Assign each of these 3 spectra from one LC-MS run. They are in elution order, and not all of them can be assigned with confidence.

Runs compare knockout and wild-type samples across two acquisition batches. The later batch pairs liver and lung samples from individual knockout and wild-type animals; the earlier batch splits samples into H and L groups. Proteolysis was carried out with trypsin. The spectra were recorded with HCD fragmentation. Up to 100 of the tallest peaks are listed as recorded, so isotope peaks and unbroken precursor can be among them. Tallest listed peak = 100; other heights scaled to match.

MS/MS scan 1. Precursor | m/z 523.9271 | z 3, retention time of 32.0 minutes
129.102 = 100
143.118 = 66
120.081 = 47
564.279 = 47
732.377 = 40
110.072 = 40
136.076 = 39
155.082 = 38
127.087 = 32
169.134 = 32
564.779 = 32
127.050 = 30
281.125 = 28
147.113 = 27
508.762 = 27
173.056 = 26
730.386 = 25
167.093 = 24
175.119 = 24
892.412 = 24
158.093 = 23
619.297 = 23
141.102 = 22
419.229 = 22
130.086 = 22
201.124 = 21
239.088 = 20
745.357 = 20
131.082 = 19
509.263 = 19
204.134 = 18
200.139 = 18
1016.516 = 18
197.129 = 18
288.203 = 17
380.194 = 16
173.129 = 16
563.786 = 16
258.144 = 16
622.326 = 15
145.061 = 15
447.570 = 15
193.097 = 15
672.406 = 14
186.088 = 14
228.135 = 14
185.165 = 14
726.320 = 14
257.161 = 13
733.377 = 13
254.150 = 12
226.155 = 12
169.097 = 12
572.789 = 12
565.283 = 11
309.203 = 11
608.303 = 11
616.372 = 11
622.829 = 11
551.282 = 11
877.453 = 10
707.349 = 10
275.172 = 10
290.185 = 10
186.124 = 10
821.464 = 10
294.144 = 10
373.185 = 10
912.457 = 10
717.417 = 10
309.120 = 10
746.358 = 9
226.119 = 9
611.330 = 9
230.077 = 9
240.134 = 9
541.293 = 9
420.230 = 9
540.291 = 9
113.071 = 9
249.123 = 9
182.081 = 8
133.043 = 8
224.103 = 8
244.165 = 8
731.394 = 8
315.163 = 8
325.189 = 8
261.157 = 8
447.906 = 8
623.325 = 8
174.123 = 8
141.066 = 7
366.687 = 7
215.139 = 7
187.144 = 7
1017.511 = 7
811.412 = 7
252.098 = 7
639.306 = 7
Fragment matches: 147.113 y1 +K, 275.172 y2 +Q, 551.282 y4 +FE, 745.357 y5 +H(cam), 373.185 y5 2+, 1016.516 y8 +GTI, 508.762 y8 2+, 572.789 y9 2+ +Q, 622.326 y10 2+ +V, 447.570 y11 3+ +P, 173.056 b2 +GD, 230.077 b3 +G, 129.102 y1-H2O, 130.086 y1-NH3, 257.161 y2-H2O, 258.144 y2-NH3, 563.786 y9-H2O 2+, 564.279 y9-NH3 2+, 309.120 b4-H2O, 145.061 a2, 254.150 internal-GPV, 325.189 internal-PVQ, 110.072 H immonium, 120.081 F immonium, 447.906 y11 3+ iso1, 509.263 y8 2+ iso1, 564.779 y9-NH3 2+ iso1, 565.283 y9-NH3 2+ iso2, 622.829 y10 2+ iso1, 623.325 y10 2+ iso2, 746.358 y5 iso1, 1017.511 y8 iso1
Likeliest peptide: GDGPVQGTIH(cam)FEQK
ID confidence: 0.60
Not ruled out: GDGPVQGTIHFE(cam)QK (confidence 0.15); something else (confidence 0.25)

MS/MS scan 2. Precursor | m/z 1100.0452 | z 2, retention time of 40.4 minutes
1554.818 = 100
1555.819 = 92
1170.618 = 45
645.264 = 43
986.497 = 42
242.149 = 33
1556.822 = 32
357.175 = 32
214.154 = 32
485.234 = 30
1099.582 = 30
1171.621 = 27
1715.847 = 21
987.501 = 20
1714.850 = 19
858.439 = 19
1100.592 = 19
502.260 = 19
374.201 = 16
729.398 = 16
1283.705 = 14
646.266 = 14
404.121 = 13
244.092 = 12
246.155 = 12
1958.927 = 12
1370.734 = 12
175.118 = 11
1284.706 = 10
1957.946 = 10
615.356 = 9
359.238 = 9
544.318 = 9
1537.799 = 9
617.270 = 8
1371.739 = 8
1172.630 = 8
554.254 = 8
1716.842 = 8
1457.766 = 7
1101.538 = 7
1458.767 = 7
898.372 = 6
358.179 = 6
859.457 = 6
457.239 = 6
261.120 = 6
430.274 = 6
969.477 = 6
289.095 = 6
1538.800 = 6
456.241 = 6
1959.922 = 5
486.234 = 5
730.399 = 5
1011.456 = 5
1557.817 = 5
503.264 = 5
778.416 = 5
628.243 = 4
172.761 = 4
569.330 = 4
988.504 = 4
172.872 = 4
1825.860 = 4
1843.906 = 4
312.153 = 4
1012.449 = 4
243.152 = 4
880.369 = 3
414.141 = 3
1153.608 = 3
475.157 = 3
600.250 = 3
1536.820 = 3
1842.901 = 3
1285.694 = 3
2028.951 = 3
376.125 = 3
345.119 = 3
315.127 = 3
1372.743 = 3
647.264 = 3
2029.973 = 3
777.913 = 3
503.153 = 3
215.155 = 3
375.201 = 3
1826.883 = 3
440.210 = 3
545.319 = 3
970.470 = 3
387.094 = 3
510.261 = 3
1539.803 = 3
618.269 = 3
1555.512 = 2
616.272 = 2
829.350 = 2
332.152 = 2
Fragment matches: 175.118 y1 +R, 246.155 y2 +A, 359.238 y3 +L, 430.274 y4 +A, 544.318 y5 +N, 615.356 y6 +A, 729.398 y7 +N, 858.439 y8 +E, 986.497 y9 +Q, 1170.618 y11 +AI, 1283.705 y12 +L, 1370.734 y13 +S, 1457.766 y14 +S, 1554.818 y15 +P, 777.913 y15 2+, 1714.850 y16 +C(cam), 1842.901 y17 +Q, 1957.946 y18 +D, 242.149 b2 +(cam)-IA, 357.175 b3 +D, 485.234 b4 +Q, 645.264 b5 +C(cam), 829.350 b7 +PS, 969.477 y9-NH3, 1536.820 y15-H2O, 1537.799 y15-NH3, 628.243 b5-NH3, 898.372 b8-H2O, 1011.456 b9-H2O, 214.154 a2, 457.239 a4, 617.270 a5, 244.092 internal-DQ, 289.095 internal-QC(cam), 315.127 internal-ADQ, 345.119 internal-C(cam)PS, 404.121 internal-DQC(cam), 456.241 internal-PSSLA, 475.157 internal-ADQC(cam), 569.330 internal-PSSLAI, 215.155 a2 iso1, 243.152 b2 iso1, 358.179 b3 iso1, 486.234 b4 iso1, 545.319 y5 iso1, 618.269 a5 iso1, 646.266 b5 iso1, 647.264 b5 iso2, 730.399 y7 iso1, 778.416 y15 2+ iso1, 987.501 y9 iso1, 988.504 y9 iso2, 1171.621 y11 iso1, 1172.630 y11 iso2, 1284.706 y12 iso1, 1371.739 y13 iso1, 1372.743 y13 iso2, 1458.767 y14 iso1, 1538.800 y15-NH3 iso1, 1539.803 y15-NH3 iso2, 1555.819 y15 iso1, 1556.822 y15 iso2, 1557.817 y15 iso3, 1715.847 y16 iso1, 1716.842 y16 iso2, 1843.906 y17 iso1
Likeliest peptide: (cam)-IADQC(cam)PSSLAIQENANALAR
ID confidence: 0.70
Not ruled out: something else (confidence 0.30)

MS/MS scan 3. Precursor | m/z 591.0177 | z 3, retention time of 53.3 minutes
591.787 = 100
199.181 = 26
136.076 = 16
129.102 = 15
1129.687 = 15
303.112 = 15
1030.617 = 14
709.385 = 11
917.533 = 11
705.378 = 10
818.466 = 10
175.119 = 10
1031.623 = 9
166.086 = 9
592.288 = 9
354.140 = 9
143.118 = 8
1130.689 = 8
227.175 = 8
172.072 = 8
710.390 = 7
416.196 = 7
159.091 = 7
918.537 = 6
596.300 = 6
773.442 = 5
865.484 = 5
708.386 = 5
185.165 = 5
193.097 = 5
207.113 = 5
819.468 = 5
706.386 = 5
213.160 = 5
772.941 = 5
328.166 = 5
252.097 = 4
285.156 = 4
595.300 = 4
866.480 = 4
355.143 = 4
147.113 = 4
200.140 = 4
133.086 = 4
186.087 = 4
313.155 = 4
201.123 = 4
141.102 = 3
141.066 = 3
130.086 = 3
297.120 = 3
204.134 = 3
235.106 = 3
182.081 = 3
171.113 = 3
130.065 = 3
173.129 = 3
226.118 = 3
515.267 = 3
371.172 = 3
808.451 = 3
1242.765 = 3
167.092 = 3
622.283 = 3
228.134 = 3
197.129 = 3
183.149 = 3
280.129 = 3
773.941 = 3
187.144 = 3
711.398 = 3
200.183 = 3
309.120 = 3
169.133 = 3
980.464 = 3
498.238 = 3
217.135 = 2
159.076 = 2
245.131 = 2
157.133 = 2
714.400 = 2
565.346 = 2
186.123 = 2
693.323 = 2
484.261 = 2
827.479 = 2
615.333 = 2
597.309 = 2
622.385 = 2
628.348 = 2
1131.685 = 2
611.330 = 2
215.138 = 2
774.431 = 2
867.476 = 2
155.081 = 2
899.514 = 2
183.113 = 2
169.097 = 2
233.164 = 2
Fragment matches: 147.113 y1 +K, 204.134 y2 +G, 705.378 y6, 818.466 y7 +L, 917.533 y8 +V, 1030.617 y9 +I, 1129.687 y10 +V, 565.346 y10 2+, 1242.765 y11 +I, 772.941 y14 2+ +GNM, 227.175 b2 +LL, 129.102 y1-H2O, 130.086 y1-NH3, 186.123 y2-H2O, 199.181 a2, 285.156 internal-LGN, 303.112 internal-GNM, 416.196 internal-LGNM, 200.183 a2 iso1, 706.386 y6 iso1, 773.442 y14 2+ iso1, 773.941 y14 2+ iso2, 819.468 y7 iso1, 918.537 y8 iso1, 1031.623 y9 iso1, 1130.689 y10 iso1, 1131.685 y10 iso2
Likeliest peptide: LLGNMIVIVLGH(cam)HLGK
ID confidence: 0.35
Not ruled out: LLGNMIVIVLGHH(cam)LGK (confidence 0.35); something else (confidence 0.30)